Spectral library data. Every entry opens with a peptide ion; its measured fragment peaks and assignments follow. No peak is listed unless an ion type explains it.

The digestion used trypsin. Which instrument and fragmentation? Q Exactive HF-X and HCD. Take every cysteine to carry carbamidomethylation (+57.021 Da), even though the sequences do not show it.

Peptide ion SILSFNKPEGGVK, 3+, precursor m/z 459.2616
120.0826:106 imm(F)
129.1040:206 y1-H2O
130.0881:93 y1-NH3
147.1147:224 y1
173.1307:1000 a2
201.1259:230 b2
296.2001:52 b3-H2O
488.2732:55 y9^2
531.7899:125 y10^2
586.3276:136 y6
588.3361:160 y11^2
828.4697:42 y8
Assignment confidence: secure